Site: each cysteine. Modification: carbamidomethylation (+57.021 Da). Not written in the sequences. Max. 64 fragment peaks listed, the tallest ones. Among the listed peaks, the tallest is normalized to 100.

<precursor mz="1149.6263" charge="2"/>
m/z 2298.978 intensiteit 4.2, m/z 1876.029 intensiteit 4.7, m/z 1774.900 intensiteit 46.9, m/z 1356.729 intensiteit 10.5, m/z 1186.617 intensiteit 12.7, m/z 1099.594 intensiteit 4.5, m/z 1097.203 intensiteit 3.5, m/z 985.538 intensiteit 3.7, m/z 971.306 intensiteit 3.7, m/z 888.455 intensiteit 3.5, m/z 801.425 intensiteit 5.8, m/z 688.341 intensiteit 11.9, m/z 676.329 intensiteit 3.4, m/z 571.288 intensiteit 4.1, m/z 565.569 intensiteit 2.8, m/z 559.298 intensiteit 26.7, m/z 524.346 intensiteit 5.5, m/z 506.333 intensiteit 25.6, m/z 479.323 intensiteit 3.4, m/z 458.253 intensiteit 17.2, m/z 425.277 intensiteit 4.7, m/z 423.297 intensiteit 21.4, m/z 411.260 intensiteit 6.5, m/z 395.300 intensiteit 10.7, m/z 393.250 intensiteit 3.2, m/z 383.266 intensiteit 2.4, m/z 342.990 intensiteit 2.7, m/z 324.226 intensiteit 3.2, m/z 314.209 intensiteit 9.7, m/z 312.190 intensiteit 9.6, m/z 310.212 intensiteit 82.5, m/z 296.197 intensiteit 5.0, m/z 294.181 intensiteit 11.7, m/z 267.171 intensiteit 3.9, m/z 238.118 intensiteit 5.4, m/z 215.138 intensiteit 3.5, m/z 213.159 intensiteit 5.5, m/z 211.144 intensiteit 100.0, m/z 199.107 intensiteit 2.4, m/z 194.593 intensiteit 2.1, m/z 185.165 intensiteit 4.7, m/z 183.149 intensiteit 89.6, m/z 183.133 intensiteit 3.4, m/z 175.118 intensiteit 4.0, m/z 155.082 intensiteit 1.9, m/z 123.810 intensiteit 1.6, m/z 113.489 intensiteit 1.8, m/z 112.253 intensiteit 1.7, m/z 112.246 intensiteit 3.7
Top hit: PIVLTPGTYGLSNALLETPWR (99%)
Calculated mass: 2297.2420 Da
Explained intensity: 88%
Bond coverage: 13 of 20
Source protein: Transport and Golgi organization protein 2 homolog (TANGO2, Q6ICL3)
Species: Homo sapiens
Residues whose order the peaks leave open: P1-I2, P6-Y9, G10-L11, A14-L15, P19-W20
Ion assignments:
int. PG 155.082
y_1 175.118
a_2 183.149
int. IV-CO 185.165
int. TP 199.107
b_2 211.144
int. IV 213.159
int. LT 215.138
int. LTP-H2O 294.181
int. VLT-H2O 296.197
b_3 310.212
int. LTP 312.190
int. VLT 314.209
a_4 395.300
int. VLTP 411.260
b_4 423.297
y_3 458.253
b_5-H2O 506.333
b_5 524.346
y_4 559.298
y_5 688.341
y_6 801.425
y_8 985.538
y_9 1099.594
y_10 1186.617
y_12 1356.729
y_16 1774.900

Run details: The sample originates from Homo sapiens. Ion dissociation was performed by HCD.